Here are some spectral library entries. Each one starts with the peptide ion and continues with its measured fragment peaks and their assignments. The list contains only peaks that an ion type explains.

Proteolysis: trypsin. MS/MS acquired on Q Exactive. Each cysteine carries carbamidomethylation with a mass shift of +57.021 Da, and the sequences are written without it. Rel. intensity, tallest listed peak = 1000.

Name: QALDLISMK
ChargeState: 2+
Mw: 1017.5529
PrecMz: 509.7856
mz: [104.054, 129.103, 130.087, 147.113, 172.109, 182.093, 201.124, 229.118, 278.154, 296.161, 300.157, 342.204, 365.186, 410.204, 478.271, 523.289, 591.356, 636.371, 706.384, 819.464]
intensity: [219, 687, 540, 913, 220, 309, 477, 351, 322, 166, 103, 179, 1000, 423, 284, 408, 278, 113, 468, 130]
ann: ["imm. M", "y1-H2O", "y1-NH3", "y1", "a2", "b2-H2O", "int. IS", "int. LD", "y2", "b3-NH3", "int. ALD", "int. LDL", "y3", "b4-H2O", "y4", "b5-H2O", "y5", "b6-H2O", "y6", "y7"]
Est. probability: 99%

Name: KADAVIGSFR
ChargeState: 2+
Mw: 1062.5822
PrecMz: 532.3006
mz: [158.092, 175.119, 183.115, 258.107, 466.243, 579.326, 678.399, 749.421, 864.455, 935.489]
intensity: [120, 545, 124, 121, 322, 609, 211, 804, 1000, 937]
ann: ["y1-NH3", "y1", "b2-NH3", "int. ADA", "y4", "y5", "y6", "y7", "y8", "y9"]
Est. probability: 99%

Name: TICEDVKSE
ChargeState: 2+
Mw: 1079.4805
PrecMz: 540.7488
mz: [102.056, 133.043, 148.061, 187.144, 215.139, 235.091, 363.188, 387.096, 405.107, 462.256, 504.174, 866.354]
intensity: [26, 155, 18, 1000, 69, 18, 131, 31, 441, 63, 33, 39]
ann: ["imm. E", "imm. C(cam)", "y1", "a2", "b2", "y2", "y3", "int. CED-H2O", "int. CED", "y4", "int. CEDV", "y7"]
Est. probability: 99%

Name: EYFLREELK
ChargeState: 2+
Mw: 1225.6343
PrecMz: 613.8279
mz: [102.056, 120.081, 129.103, 130.087, 136.076, 147.113, 260.197, 265.119, 293.113, 422.172, 674.381, 787.466, 810.412, 838.418, 934.537, 939.459, 949.441, 967.454, 1097.592]
intensity: [215, 1000, 667, 647, 670, 625, 261, 885, 195, 88, 99, 172, 118, 245, 634, 464, 260, 617, 76]
ann: ["a1", "imm. F", "y1-H2O", "y1-NH3", "imm. Y", "y1", "y2", "a2", "b2", "b3-H2O", "y5", "y6", "a6", "b6", "y7", "a7", "b7-H2O", "b7", "y8"]
Est. probability: 99%

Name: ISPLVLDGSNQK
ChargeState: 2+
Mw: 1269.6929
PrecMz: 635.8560
mz: [101.072, 129.103, 130.087, 147.113, 173.129, 258.145, 298.178, 310.211, 389.213, 533.269, 648.294, 761.378, 860.446]
intensity: [191, 979, 443, 405, 399, 241, 203, 197, 134, 601, 512, 1000, 870]
ann: ["imm. Q", "y1-H2O", "y1-NH3", "y1", "a2", "y2-NH3", "b3", "int. PLV", "y3", "y5", "y6", "y7", "y8"]
Est. probability: 99%